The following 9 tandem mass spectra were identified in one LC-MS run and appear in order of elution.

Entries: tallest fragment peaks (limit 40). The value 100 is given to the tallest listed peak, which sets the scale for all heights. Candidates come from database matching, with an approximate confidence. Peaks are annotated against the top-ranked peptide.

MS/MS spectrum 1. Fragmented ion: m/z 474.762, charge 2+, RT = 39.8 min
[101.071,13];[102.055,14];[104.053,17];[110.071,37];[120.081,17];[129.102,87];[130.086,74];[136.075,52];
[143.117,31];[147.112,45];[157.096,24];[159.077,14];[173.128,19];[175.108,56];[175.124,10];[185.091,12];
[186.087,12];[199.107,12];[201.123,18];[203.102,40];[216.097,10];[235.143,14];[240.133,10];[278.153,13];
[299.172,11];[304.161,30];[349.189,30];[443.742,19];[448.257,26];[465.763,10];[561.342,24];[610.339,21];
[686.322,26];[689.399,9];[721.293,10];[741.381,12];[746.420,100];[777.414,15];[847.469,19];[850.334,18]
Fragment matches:
- y7, 746.42
- y1-H2O, 129.10
- y1-NH3, 130.09
- a2, 175.11
- y1, 147.11
- b2, 203.10
- y3, 349.19
- y4, 448.26
- y5, 561.34
- y8, 847.47
- immonium M, 104.05
- internal TG, 159.08
- immonium Q, 101.07
- y2, 278.15
- b2-H2O, 185.09
- internal GQ, 186.09
- internal GQI, 299.17
- y6, 689.40
Candidate: TTGQIVAMK
Confidence: 0.99
Competing matches: none
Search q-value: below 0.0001

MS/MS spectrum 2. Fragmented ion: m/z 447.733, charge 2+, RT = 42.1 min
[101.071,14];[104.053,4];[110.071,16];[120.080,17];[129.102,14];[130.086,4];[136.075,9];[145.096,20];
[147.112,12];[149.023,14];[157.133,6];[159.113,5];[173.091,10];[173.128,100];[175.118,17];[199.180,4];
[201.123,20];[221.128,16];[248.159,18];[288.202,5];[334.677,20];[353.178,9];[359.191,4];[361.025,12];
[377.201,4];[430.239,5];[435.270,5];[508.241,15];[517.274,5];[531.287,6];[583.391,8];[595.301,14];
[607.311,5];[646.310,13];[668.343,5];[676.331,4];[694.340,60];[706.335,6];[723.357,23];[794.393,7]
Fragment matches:
- a2, 173.13
- y6, 694.34
- b2, 201.12
- y2, 248.16
- y4, 508.24
- y1-H2O, 129.10
- y1, 147.11
- y5, 607.31
- y6-H2O, 676.33
- y3-H2O, 359.19
- immonium M, 104.05
- y3, 377.20
- y1-NH3, 130.09
Candidate: SLSVMETK
Confidence: 0.99
Competing matches: none
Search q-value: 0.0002

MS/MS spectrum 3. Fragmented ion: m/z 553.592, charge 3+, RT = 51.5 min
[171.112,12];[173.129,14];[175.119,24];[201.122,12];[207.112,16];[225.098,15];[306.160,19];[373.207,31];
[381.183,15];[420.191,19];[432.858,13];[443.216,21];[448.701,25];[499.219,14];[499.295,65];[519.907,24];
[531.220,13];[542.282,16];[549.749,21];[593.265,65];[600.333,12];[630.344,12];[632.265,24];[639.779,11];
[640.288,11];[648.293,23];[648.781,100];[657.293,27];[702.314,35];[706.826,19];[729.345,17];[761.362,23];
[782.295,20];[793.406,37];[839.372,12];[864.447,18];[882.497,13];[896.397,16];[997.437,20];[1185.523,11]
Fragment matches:
- y6, 793.41
- y3, 373.21
- y13^3+, 519.91
- b6, 632.27
- y7, 864.45
- y5, 630.34
- a2, 171.11
Candidate: TPGDFNYAYEKPEK
Confidence: 0.90
Competing matches: none
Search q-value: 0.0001
Probably mixed in: YGDSEFTVQSTTGHC(cam)VHMR/4 at m/z 553.74, with y1 175.12, y2 306.16, y3 443.22, y4 542.28, y5 702.31, y6 839.37, y7 896.40, y8 997.44, y10 1185.52

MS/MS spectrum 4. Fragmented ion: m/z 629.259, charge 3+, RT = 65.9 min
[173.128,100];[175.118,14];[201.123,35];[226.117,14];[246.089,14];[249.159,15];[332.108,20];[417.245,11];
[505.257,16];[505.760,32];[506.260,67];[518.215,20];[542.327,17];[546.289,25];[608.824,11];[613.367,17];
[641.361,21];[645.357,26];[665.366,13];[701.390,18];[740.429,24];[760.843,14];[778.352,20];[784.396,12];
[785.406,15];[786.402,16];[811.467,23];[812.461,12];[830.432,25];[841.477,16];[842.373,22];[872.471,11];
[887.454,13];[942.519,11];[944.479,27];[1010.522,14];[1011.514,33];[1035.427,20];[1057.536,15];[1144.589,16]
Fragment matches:
- y6, 778.35
- b3, 332.11
- y8, 1035.43
- y8^2+, 518.22
- y1, 175.12
Candidate: TDDYLDQPC(cam)C(cam)DTINR
Confidence: 0.90
Competing matches: none
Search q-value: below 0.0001
Probably mixed in: LRELEVAEGGGQVELER/3 at m/z 628.66, with y3 417.25, b5 641.36, b6 740.43, y7 830.43, y8 887.45

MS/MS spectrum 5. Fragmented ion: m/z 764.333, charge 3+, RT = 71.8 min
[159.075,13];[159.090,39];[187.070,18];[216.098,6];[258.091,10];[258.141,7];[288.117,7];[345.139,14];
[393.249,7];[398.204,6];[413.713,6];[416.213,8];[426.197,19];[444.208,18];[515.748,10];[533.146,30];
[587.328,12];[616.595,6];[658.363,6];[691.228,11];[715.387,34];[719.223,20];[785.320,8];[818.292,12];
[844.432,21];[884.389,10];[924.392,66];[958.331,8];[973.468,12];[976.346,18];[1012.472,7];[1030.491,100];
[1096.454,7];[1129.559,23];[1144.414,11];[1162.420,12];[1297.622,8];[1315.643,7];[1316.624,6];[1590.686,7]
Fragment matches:
- y10, 1030.49
- y16^2+, 924.39
- immonium W, 159.09
- y7, 715.39
- internal PC(cam)C(cam)D, 533.15
- y11, 1129.56
- y8, 844.43
- internal PC(cam)C(cam)DW, 719.22
- b5-H2O, 426.20
- internal GE, 187.07
- b9, 976.35
- b5, 444.21
- internal GTGE, 345.14
- internal GT, 159.08
- internal PC(cam)C(cam)DWV, 818.29
- b10, 1162.42
- y9, 973.47
- y5, 587.33
- b10-H2O, 1144.41
- internal PC(cam), 258.09
- y10^2+, 515.75
- a5, 416.21
- b9-H2O, 958.33
- y12-H2O, 1297.62
- y3, 393.25
- b3, 258.14
- y10-H2O, 1012.47
- y12, 1315.64
- y14, 1590.69
- y20^2+, 1096.45
- internal TGE, 288.12
- y8-H2O^2+, 413.71
- y6, 658.36
- internal GTG, 216.10
Candidate: VGTGEPC(cam)C(cam)DWVGEEGAGHFVK
Confidence: 0.99
Competing matches: none
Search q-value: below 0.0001

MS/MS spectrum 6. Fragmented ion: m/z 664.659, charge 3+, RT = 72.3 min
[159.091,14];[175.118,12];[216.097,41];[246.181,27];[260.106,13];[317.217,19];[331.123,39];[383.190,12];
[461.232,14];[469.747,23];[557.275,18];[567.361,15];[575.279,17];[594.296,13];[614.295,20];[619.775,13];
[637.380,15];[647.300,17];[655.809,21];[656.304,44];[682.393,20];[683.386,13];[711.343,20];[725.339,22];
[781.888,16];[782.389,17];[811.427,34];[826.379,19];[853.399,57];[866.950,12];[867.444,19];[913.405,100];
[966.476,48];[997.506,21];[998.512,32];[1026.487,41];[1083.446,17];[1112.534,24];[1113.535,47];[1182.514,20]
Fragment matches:
- y8, 913.41
- b8, 853.40
- b9, 966.48
- y9, 1026.49
- y2, 246.18
- y6, 711.34
- y7, 826.38
- y15^2+ isotope, 867.44
- b11-NH3^2+, 575.28
- b3, 260.11
- y15^2+, 866.95
Candidate: GAMITHQNIISDC(cam)SAFVK
Confidence: 0.90
Competing matches: none
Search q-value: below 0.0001

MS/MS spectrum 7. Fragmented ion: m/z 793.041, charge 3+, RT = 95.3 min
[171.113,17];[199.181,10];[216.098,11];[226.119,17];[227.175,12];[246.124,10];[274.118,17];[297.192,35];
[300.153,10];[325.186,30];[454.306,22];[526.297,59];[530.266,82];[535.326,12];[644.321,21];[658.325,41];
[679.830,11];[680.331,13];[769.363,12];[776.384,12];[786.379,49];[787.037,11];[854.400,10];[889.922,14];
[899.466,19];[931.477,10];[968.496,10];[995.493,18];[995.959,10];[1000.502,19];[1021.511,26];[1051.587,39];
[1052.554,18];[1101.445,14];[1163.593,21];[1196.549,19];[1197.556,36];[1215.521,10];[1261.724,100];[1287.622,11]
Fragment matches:
- y5, 530.27
- y7, 786.38
- y6, 658.33
- y10, 1163.59
- y9, 1000.50
- y8, 899.47
- y18^2+, 995.49
- b11, 1101.45
- y7-NH3, 769.36
- prec-H2O^3+, 787.04
Candidate: GTDNDSGPEDLIYTIQQPSNGR
Confidence: 0.90
Competing matches: none
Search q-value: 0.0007

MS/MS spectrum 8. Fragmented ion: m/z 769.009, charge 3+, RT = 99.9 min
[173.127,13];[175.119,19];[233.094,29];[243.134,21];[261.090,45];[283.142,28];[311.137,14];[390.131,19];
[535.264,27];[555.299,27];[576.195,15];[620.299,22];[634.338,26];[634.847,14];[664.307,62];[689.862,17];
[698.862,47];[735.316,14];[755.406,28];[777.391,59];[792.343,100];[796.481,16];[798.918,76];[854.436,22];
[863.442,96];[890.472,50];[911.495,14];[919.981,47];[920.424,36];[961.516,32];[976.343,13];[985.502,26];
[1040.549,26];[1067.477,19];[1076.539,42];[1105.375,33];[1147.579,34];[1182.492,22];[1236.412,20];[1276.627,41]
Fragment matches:
- y7, 792.34
- y8, 920.42
- a2, 283.14
- y10, 1182.49
- y5, 620.30
- y9, 1067.48
- y1, 175.12
- b2, 311.14
- y6, 735.32
Candidate: FYEAELEQLDFQGDTEQSR
Confidence: 0.90
Competing matches: none
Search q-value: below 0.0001
Probably mixed in: ATEDGEEDEEMIESIENLEDLKGHSVR/4 at m/z 769.34, with y5 555.30, y7 796.48, y9 1040.55, b10 1105.38, b11 1236.41

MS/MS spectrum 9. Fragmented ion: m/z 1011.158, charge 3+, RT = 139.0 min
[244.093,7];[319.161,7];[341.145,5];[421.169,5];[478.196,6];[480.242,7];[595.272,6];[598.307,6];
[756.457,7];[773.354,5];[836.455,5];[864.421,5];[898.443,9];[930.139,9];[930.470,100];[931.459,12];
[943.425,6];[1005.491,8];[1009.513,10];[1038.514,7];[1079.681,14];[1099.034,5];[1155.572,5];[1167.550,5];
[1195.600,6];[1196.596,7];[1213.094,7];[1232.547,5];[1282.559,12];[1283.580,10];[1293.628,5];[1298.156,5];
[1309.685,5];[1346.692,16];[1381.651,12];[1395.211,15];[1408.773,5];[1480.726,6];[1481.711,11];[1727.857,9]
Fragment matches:
- y12, 1381.65
- y25^3+, 930.14
- prec-NH3^3+, 1005.49
- internal PPGID, 480.24
- b2, 244.09
- y3, 319.16
- y9, 1038.51
- y13, 1480.73
- b5-NH3, 478.20
- y5, 595.27
- b4-NH3, 421.17
- y7, 836.46
- b3, 341.15
- y10, 1167.55
Candidate: QDPPGIDLTSVEWLVVDESDKLFEDGK
Confidence: 0.90
Competing matches: none
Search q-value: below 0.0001

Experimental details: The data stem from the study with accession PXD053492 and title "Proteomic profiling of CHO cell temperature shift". The sample was taken from Cricetulus griseus. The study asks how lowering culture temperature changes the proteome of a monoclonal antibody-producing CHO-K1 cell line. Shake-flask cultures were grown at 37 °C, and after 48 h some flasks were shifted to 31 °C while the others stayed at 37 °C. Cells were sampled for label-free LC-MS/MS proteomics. Sample conditions: strain: CHO-K1 (monoclonal antibody producing); material: cells; medium: SFM-II; treatment: temperature shift to 31 °C. The peptides result from digestion with trypsin. Instrument: Orbitrap Eclipse; fragmentation: HCD.